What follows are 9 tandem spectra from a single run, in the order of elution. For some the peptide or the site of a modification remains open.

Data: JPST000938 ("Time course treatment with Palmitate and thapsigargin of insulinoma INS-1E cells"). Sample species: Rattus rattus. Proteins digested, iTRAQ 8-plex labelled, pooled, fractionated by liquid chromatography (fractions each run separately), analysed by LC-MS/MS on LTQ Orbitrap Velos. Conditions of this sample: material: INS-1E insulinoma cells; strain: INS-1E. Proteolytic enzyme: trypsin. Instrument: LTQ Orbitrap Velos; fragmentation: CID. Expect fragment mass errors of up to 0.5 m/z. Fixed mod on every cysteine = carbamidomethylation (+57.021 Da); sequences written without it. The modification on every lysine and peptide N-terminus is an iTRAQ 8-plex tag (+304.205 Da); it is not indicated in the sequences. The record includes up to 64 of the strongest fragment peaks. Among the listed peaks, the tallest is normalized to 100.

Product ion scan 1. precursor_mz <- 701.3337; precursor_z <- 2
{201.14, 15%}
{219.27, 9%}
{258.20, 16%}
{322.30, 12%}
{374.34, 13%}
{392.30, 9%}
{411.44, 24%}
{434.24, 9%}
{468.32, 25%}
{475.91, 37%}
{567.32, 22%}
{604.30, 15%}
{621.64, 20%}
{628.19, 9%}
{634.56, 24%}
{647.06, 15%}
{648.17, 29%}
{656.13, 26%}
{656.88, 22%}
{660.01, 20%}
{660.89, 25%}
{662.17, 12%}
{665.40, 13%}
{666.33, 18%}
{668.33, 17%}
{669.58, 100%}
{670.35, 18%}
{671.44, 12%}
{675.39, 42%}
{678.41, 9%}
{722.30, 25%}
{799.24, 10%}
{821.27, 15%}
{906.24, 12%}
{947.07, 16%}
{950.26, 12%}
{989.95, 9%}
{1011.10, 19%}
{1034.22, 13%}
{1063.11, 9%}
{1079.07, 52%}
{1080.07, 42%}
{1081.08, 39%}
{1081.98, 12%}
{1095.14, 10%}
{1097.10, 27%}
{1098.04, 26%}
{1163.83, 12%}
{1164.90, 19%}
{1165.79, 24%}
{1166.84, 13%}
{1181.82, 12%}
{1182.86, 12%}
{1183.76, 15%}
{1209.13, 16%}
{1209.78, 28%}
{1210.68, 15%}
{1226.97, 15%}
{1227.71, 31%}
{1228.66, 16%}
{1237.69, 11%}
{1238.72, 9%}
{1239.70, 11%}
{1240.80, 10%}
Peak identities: none made
Shortlist: unidentified

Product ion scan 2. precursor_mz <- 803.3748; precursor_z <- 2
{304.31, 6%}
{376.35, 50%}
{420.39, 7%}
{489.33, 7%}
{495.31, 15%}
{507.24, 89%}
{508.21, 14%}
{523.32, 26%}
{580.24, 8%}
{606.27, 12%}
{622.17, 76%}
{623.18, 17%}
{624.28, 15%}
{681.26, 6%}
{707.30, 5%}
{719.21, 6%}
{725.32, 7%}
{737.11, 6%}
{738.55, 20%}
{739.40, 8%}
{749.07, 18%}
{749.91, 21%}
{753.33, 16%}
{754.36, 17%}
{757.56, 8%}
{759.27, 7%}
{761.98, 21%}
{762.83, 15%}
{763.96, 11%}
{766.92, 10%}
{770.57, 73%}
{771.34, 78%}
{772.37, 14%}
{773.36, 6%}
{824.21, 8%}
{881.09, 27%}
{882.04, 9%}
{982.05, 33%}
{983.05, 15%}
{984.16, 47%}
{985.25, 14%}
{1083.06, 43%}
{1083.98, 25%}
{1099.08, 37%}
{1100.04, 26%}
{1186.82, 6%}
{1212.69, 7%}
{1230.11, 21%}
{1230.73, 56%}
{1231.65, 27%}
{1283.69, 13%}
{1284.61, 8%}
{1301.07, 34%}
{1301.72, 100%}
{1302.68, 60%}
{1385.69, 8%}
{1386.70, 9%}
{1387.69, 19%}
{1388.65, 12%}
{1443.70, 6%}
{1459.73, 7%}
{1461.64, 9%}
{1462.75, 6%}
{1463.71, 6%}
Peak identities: none made
Shortlist: unknown

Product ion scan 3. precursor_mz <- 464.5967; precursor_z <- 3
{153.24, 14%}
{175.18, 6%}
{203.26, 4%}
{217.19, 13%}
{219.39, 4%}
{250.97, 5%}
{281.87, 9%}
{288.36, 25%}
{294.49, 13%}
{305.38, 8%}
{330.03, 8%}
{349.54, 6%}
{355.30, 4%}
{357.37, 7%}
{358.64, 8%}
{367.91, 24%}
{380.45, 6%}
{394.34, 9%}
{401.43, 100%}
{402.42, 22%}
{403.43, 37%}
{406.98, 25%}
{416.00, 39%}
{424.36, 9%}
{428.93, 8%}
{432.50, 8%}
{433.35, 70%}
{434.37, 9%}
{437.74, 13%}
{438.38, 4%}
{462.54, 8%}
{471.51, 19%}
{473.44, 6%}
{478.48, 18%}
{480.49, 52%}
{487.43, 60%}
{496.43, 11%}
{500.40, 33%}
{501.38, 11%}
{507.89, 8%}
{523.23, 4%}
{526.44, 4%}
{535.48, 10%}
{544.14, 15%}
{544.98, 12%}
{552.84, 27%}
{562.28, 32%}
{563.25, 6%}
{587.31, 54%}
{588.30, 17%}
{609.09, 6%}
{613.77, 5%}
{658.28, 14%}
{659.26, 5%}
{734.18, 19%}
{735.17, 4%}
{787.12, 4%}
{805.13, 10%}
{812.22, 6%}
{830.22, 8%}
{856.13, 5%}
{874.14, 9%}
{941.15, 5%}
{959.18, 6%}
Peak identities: 175.18 -> y1; 734.18 -> y7; 367.91 -> y7(2+); 416.00 -> y8(2+); 480.49 -> y9(2+); 433.35 -> b1; 658.28 -> b3; 544.14 -> b2-17; 434.37 -> b1+i; 659.26 -> b3+i; 735.17 -> y7+i
Shortlist:
1. QQPAGRAGFR (confidence 0.35)
2. another sequence or form (confidence 0.65)

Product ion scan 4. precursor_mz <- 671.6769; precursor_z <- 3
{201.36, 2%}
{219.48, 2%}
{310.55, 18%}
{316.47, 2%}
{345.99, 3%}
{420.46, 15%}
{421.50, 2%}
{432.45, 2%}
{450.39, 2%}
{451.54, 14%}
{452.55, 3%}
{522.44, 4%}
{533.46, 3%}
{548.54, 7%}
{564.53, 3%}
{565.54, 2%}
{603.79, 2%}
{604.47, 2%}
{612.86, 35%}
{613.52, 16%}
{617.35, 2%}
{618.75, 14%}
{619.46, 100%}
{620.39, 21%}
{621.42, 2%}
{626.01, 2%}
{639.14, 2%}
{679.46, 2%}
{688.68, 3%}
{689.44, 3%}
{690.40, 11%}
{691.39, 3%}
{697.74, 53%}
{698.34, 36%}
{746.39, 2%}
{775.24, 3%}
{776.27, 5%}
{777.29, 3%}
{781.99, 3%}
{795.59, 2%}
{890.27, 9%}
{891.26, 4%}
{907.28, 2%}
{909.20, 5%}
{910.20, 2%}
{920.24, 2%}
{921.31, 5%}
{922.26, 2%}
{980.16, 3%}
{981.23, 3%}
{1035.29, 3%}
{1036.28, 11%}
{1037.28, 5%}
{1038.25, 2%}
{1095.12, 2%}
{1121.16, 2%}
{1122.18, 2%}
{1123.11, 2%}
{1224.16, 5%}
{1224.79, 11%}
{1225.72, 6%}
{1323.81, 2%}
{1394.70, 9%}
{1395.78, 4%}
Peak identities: none made
Shortlist: no reliable match

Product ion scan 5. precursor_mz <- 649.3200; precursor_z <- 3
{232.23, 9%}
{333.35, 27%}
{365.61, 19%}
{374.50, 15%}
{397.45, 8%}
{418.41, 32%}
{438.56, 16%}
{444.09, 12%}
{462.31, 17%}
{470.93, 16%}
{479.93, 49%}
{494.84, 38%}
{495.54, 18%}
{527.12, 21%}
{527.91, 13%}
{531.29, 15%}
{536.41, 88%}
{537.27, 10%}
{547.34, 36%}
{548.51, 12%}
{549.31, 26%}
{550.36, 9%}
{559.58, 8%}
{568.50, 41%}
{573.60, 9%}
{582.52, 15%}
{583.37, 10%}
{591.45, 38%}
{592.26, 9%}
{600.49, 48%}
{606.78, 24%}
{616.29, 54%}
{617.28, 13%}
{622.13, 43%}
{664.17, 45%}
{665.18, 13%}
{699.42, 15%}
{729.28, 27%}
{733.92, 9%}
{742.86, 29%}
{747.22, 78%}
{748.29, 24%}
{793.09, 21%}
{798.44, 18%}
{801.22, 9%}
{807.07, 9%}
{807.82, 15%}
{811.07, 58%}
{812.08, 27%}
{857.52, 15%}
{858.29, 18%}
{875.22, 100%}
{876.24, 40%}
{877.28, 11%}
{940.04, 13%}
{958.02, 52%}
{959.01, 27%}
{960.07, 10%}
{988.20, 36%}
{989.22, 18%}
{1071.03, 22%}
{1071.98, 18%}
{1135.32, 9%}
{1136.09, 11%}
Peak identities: 664.17 -> y6; 811.07 -> y7; 958.02 -> y8; 479.93 -> y8(2+); 536.41 -> y9(2+); 600.49 -> y10(2+); 547.34 -> b2; 747.22 -> b4; 875.22 -> b5; 988.20 -> b6; 1135.32 -> b7; 568.50 -> b7(2+); 699.42 -> b9(2+); 742.86 -> b10(2+); 444.09 -> y4-18; 616.29 -> b3-18; 729.28 -> b4-18; 733.92 -> b10-18(2+); 798.44 -> b11-18(2+); 858.29 -> b5-17 or b12(2+); 548.51 -> b2+i; 617.28 -> b3-18+i; 665.18 -> y6+i; 748.29 -> b4+i; 812.08 -> y7+i; 876.24 -> b5+i; 959.01 -> y8+i; 989.22 -> b6+i
Shortlist:
1. IESIQLM[Oxidation]M[Oxidation]DSETGR (confidence 0.99)
PTMs: oxidation on M7 and oxidation on M8 | From protein: RNA-binding protein 39 (Rbm39, Q5BJP4)

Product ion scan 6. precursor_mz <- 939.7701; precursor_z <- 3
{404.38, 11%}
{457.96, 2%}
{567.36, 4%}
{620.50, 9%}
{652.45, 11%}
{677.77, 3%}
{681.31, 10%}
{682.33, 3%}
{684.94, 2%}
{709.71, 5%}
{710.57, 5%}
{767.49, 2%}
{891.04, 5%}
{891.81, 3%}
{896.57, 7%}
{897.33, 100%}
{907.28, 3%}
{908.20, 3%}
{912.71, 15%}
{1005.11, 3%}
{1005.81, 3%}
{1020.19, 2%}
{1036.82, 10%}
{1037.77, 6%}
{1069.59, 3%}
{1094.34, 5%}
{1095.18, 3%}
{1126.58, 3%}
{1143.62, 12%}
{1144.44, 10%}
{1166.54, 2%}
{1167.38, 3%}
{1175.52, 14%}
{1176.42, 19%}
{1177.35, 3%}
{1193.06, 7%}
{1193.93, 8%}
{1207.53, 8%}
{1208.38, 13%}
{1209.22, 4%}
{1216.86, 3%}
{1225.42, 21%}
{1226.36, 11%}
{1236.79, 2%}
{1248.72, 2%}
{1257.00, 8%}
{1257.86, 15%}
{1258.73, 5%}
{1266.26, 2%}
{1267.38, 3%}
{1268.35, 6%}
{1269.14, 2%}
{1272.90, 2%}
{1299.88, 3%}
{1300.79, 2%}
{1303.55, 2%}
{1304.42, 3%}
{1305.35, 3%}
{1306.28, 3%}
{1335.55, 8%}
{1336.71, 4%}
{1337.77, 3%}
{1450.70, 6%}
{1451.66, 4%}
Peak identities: 1207.53 -> y19(2+); 404.38 -> b1; 567.36 -> b2; 681.31 -> b3; 1335.55 -> b9; 1450.70 -> b10; 682.33 -> b3+i; 1336.71 -> b9+i; 1451.66 -> b10+i
Shortlist:
1. VYNPQNAEDDM[Oxidation]IEM[Oxidation]EEERLR (confidence 0.90)
PTMs: oxidation on M11 and oxidation on M14 | From protein: Nucleobindin-2 (Nucb2, Q9JI85)

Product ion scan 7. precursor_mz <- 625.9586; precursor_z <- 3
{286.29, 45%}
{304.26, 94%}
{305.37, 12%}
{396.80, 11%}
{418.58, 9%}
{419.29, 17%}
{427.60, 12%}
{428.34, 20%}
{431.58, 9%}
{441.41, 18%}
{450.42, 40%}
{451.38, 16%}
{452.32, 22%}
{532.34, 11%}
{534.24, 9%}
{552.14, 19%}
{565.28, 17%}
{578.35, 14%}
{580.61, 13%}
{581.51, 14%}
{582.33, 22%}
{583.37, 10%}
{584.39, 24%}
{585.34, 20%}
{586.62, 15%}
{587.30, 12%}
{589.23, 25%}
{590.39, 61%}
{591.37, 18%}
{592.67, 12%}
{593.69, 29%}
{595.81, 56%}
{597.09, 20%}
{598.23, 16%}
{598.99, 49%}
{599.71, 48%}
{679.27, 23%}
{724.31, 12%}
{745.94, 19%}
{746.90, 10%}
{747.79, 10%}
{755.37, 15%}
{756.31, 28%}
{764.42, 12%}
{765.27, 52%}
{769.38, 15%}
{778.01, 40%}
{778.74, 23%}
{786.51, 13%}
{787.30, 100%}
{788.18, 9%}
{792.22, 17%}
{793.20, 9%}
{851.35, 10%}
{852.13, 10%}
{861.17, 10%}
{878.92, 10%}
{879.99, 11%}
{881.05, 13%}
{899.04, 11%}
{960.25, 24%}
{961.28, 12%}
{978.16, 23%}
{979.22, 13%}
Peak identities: none made
Shortlist: unidentified

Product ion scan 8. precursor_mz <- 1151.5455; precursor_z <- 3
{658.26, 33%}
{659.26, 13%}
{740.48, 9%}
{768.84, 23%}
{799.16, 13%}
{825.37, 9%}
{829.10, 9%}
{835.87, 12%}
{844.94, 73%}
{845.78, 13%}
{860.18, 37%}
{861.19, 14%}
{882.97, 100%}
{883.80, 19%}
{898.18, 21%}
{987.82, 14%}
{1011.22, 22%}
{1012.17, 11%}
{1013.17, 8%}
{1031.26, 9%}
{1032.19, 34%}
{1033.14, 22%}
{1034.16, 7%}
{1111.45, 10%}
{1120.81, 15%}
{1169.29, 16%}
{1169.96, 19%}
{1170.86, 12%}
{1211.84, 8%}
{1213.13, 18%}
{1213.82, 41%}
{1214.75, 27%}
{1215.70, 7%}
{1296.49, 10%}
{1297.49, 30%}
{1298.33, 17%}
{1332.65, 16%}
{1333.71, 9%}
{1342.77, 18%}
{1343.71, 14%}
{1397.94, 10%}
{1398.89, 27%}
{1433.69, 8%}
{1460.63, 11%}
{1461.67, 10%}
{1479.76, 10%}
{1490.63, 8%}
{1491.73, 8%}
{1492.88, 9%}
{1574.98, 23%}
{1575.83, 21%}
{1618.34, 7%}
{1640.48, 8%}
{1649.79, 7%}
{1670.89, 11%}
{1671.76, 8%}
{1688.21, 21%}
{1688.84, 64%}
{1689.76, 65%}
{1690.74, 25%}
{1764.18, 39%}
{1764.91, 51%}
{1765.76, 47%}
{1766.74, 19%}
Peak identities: none made
Shortlist: not identified

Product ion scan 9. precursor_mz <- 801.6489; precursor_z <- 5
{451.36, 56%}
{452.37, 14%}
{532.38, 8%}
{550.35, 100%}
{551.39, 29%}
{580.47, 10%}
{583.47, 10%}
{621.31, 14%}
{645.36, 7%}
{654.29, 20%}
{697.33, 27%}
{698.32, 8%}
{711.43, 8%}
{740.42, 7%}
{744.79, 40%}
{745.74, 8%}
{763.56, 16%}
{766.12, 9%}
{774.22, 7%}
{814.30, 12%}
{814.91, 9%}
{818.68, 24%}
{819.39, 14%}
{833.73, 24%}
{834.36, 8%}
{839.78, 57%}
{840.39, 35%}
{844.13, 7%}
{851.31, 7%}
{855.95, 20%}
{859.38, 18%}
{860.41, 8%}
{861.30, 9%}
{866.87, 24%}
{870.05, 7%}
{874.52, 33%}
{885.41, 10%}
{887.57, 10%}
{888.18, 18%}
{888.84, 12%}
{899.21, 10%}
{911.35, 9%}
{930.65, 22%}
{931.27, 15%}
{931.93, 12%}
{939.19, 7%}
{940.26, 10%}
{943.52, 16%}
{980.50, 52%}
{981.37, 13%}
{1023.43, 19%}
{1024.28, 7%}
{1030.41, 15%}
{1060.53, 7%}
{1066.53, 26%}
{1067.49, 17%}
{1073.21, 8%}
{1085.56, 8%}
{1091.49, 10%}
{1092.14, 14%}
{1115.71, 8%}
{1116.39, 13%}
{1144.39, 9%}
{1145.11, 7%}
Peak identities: none made
Shortlist: unassigned